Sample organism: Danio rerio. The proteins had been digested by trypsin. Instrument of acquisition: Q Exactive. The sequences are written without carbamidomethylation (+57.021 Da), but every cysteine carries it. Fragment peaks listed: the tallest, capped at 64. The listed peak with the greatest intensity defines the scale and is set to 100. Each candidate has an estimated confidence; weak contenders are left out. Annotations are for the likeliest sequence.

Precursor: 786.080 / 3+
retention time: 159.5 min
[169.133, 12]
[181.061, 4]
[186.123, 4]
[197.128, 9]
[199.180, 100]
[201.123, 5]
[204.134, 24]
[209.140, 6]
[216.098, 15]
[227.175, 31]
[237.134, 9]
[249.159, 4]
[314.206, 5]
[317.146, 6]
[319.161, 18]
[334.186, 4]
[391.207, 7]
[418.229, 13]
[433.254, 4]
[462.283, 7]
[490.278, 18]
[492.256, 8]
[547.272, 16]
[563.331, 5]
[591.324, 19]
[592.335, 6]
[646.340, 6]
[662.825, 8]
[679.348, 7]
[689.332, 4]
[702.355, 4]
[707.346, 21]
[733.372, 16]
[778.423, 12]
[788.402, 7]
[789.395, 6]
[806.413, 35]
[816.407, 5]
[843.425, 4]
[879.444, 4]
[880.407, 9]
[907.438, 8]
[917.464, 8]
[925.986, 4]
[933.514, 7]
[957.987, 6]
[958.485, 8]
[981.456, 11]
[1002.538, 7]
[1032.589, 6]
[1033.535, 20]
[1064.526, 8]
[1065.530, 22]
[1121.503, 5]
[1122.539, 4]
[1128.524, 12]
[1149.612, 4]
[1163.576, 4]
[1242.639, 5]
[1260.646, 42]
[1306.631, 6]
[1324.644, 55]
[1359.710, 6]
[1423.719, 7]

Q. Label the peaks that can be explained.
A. 204.134 = y2+ | 319.161 = y3+ | 418.229 = y4+ | 547.272 = y5+ | 646.340 = y6+ | 733.372 = y7+ | 880.407 = y8+ | 981.456 = y9+ | 1128.524 = y10+ | 1324.644 = y12+ | 662.825 = y12++ | 1423.719 = y13+ | 957.987 = y18++ | 1065.530 = y20++ | 227.175 = b2+ | 314.206 = b3+ | 933.514 = b9+ | 1032.589 = b10+ | 186.123 = y2-H2O+ | 816.407 = y8-CH4SO+ | 1064.526 = y10-CH4SO+ | 1260.646 = y12-CH4SO+ | 1306.631 = y12-H2O+ | 1359.710 = y13-CH4SO+ | 925.986 = y18-CH4SO++ | 1033.535 = y20-CH4SO++ | 199.180 = a2+ | 169.133 = internal PV-CO | 197.128 = internal PV | 201.123 = internal IS | 209.140 = internal VH-CO | 216.098 = internal SQ | 237.134 = internal VH | 317.146 = internal SQT | 334.186 = internal PVH | 391.207 = internal GPVH | 433.254 = internal PVHV | 958.485 = y18++ iso1

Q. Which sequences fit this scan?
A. LISQTGPVHVPVFTM[+15.9949]SVEVDGK
Confidence: 99%

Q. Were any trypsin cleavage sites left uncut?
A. There are none.

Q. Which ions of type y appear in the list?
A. y2, y3, y4, y5, y6, y7, y8, y9, y10, y12, y13, y18 and y20.

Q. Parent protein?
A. Interleukin enhancer-binding factor 3 homolog (ilf3, Q6NXA4), residues 424 to 445 (not unique: other genes encoding it, 1).

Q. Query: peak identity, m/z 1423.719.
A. The signal at m/z 1423.719 corresponds to y13+, namely the last 13 residues (VPVFTMSVEVDGK), charge 1+.